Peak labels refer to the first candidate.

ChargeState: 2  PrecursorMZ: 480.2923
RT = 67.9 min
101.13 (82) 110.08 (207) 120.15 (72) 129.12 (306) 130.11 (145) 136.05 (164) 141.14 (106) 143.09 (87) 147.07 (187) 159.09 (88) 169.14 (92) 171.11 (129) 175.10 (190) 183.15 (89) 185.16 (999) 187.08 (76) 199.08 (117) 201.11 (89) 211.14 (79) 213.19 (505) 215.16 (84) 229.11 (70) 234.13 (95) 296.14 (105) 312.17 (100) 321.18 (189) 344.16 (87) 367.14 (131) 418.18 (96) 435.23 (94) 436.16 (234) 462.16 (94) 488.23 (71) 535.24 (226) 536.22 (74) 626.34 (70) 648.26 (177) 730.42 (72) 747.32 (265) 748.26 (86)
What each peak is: 147.07 y1 +K, 234.13 y2 +S, 321.18 y3 +S, 436.16 y4 +D, 535.24 y5 +V, 648.26 y6 +L, 747.32 y7 +V, 213.19 b2 +LV, 312.17 b3 +V, 129.12 y1-H2O, 418.18 y4-H2O, 730.42 y7-NH3, 185.16 a2, 536.22 y5+i, 748.26 y7+i
Likeliest peptide: LVVLVDSSK - almost certain
Elemental formula: C43H78N10O14; Matched intensity: 58%; Protein: HTH-type transcriptional regulator UlaR (ulaR, P0A9W2); Location: 201-209; Organism: Escherichia coli; Stretches of unproven order: L1-V2

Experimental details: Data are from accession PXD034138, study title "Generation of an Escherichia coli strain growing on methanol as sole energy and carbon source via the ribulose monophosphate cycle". Organism: Escherichia coli. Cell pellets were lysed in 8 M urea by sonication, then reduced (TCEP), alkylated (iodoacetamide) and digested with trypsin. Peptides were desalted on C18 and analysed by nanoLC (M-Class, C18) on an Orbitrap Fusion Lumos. Sample conditions: material: cells. For digestion, trypsin was used. Source instrument: Orbitrap Fusion Lumos. Fragment m/z values are accurate only to about 0.5.